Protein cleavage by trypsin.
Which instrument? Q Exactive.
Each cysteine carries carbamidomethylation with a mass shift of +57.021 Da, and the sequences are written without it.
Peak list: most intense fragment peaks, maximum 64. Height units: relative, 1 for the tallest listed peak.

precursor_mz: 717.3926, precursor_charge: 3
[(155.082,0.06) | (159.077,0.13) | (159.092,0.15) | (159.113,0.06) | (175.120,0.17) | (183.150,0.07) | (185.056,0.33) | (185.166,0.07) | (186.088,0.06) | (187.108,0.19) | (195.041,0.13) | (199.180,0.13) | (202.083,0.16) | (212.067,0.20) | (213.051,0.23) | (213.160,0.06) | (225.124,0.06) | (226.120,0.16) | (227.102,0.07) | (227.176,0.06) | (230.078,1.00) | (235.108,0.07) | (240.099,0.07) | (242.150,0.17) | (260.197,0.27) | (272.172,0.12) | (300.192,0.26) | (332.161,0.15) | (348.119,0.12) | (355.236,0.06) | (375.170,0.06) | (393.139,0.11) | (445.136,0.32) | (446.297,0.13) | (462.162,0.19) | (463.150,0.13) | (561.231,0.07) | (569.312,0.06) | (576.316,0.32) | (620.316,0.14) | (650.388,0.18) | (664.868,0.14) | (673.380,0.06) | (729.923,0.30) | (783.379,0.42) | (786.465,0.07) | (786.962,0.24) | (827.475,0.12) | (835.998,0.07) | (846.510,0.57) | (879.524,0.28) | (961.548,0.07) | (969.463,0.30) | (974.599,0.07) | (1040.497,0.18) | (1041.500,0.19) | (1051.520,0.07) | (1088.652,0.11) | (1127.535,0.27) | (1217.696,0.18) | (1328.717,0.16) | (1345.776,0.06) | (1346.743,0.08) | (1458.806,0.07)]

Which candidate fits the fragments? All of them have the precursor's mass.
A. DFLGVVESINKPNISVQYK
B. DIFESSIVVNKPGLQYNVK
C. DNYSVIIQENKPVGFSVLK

C, peptide DNYSVIIQENKPVGFSVLK.

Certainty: very strong
Explained peaks: y2 at 260.197, y4 at 446.297, y6 at 650.388, y8 at 846.510, y9 at 974.599, y10 at 1088.652, y11 at 1217.696, y12++ at 673.380, y13++ at 729.923, y14++ at 786.465, y15++ at 835.998, y16++ at 879.524, b2 at 230.078, b3 at 393.139, y12-NH3 at 1328.717, y12-NH3++ at 664.868, y15-NH3++ at 827.475, b2-H2O at 212.067, b2-NH3 at 213.051, b4-H2O at 462.162, b4-NH3 at 463.150, b5-H2O at 561.231, a2 at 202.083, int. SV-CO at 159.113, int. VI-CO at 185.166, int. SV at 187.108, int. II-CO at 199.180, int. VI at 213.160, int. II at 227.176, int. FS at 235.108, int. IQ at 242.150, int. SVI at 300.192, int. IIQ at 355.236